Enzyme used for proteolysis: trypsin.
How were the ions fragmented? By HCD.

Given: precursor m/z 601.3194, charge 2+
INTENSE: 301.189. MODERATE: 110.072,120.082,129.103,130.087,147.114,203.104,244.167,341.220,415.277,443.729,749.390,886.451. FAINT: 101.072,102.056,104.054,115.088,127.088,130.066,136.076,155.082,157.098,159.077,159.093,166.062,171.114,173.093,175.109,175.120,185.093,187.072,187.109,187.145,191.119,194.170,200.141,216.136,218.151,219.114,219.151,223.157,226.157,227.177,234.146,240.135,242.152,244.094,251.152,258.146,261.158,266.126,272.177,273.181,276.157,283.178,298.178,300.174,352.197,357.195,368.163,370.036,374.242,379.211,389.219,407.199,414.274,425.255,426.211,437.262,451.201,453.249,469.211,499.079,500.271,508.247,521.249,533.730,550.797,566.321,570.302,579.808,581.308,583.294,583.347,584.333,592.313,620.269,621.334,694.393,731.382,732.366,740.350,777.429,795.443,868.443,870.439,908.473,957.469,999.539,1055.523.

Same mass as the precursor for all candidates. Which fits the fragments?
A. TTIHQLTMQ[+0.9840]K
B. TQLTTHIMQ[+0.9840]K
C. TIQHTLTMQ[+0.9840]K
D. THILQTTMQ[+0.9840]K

A; TTIHQLTMQ[+0.9840]K. b and y ions with a match: 17 for A, 6 for B, 10 for C and 9 for D.

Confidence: 99%
Ion assignments:
- 147.114: y1
- 443.729: y7^2+
- 129.103: y1-H2O
- 886.451: y7
- 110.072: imm. H
- 130.087: y1-NH3
- 749.390: y6
- 203.104: b2
- 500.271: y8^2+
- 258.146: y2-H2O
- 175.109: a2
- 276.157: y2
- 999.539: y8
- 453.249: b4
- 621.334: y5
- 185.093: b2-H2O
- 581.308: b5
- 508.247: y4
- 777.429: b7-H2O
- 407.199: y3
- 732.366: y6-NH3
- 298.178: b3-H2O
- 795.443: b7
- 694.393: b6
- 592.313: prec-H2O^2+
- 104.054: imm. M
- 1055.523: b9
- 425.255: a4
- 731.382: y6-H2O
- 550.797: y9^2+
- 379.211: internal IHQ
- 908.473: b8-H2O
- 389.219: b7-H2O^2+
- 868.443: y7-H2O
- 101.072: imm. Q